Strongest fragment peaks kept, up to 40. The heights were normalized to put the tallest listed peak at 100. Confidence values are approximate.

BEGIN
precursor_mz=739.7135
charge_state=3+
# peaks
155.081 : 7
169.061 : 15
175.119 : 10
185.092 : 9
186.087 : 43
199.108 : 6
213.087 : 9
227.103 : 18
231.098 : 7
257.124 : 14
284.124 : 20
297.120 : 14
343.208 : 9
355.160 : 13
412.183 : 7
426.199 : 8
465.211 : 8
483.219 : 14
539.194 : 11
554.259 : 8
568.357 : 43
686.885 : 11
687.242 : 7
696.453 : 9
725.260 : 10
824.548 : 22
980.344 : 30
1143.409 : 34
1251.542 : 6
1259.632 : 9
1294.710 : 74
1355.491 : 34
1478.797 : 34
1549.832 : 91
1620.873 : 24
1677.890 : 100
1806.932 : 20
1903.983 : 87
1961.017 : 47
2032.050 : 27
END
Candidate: GQAGPEGAAP[+15.9949]APEEDKKPKPAR, 70%
Peak identities:
ion	m/z
int(GP)	155.081
b2-NH3+	169.061
y1+	175.119
int(AP[+15.9949])	185.092
b2+	186.087
int(PE-CO)	199.108
int(PE)	227.103
b3+	257.124
int(GPE)	284.124
b4-NH3+	297.120
y3+	343.208
int(AGPE)	355.160
int(PEGAA)	426.199
y5+	568.357
y6+	696.453
y7+	824.548
y11+	1294.710
y13+	1478.797
y14+	1549.832
y15+	1620.873
y16+	1677.890
y17+	1806.932
y18+	1903.983
y19+	1961.017
y20+	2032.050

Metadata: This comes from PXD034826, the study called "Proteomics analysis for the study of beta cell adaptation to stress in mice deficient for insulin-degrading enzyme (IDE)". Sample species: Mus musculus. The digesting enzyme was trypsin. The instrument used was timsTOF. Multiply charged fragments may be listed at their singly charged m/z, since the data were charge-deconvoluted.